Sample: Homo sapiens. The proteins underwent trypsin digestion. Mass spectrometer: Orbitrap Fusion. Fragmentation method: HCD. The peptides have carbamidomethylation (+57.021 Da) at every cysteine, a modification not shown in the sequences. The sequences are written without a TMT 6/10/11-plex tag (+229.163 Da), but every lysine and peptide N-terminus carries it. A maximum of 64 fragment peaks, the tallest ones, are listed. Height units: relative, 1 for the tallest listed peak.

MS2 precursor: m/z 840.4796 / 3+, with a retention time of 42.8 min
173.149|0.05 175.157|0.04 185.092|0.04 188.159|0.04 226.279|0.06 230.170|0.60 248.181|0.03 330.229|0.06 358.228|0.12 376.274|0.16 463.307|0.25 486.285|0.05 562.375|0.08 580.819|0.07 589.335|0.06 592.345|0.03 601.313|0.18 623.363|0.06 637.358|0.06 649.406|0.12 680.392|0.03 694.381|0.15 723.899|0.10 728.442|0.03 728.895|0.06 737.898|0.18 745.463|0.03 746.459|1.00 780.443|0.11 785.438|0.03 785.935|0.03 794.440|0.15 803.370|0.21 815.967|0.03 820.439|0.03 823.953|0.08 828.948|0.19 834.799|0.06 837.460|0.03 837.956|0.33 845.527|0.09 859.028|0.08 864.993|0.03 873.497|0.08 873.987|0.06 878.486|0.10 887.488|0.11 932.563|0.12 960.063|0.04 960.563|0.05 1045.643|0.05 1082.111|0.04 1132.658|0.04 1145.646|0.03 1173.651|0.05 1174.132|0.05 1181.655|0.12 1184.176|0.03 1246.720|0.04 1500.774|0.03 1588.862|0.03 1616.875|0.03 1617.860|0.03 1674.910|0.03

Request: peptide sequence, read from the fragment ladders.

Precursor neutral mass is 2518.417 Da (m/z 840.4796, charge state 3+).

Here is the y series, read from the C-terminus and starting from water plus a proton (19.018):
y1 376.274: +357.256 = K(+229.16)
y2 463.307: +87.033 = S
y3 562.375: +99.068 = V
y4 649.406: +87.031 = S
y5 746.459: +97.053 = P
y6 845.527: +99.068 = V
y7 932.563: +87.036 = S
y8 1045.643: +113.080 = L/I
y10 1246.720: +201.077 = tentatively N + S, order unknown
The last y ion falls 1272.70 short of MH+, which corresponds to residues not identified by this step

The b series is read from the N-terminus and starts from a proton (1.007):
b1 358.228: +357.221 = Q with the terminal +229.16
b2 486.285: +128.057 = Q
b3 601.313: +115.028 = D
b5 803.370: +202.057 = tentatively D + S, order unknown
b? 1674.910: +871.540 = residues not identified by this step

Given the precursor mass, the b ion at 803.370 and the y ion at 1246.720 break bonds that are 470.34 apart: tentatively K(+229.16) + L/I, order unknown

Combined: QQD<gap 202.057><gap 470.34><gap 201.077>LSVPSVSK. These steps give only the mass of each gap. Leu and Ile weigh the same, so both are written L.

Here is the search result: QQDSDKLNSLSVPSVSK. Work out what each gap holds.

202.057: SD, 202.059 by calculation
470.34: K(tmt)L, 470.342 by calculation
201.077: NS, 201.075 by calculation
Total: 2518.421 Da calculated, 2518.417 Da from the precursor.

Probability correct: 0.99
Interpreted peaks: 376.274 y1, 463.307 y2, 562.375 y3, 649.406 y4, 746.459 y5, 845.527 y6, 932.563 y7, 1045.643 y8, 1246.720 y10, 859.028 y12++, 960.063 y14++, 358.228 b1, 486.285 b2, 601.313 b3, 803.370 b5, 580.819 b6++, 637.358 b7++, 694.381 b8++, 737.898 b9++, 794.440 b10++, 1674.910 b11, 837.956 b11++, 887.488 b12++, 728.442 y5-H2O, 728.895 b9-H2O++, 785.438 b10-H2O++, 828.948 b11-H2O++, 878.486 b12-H2O++, 330.229 a1, 834.799 prec-NH3+++, 185.092 int PS, 230.170 tag ion, 785.935 b10-H2O++ isotope, 960.563 y14++ isotope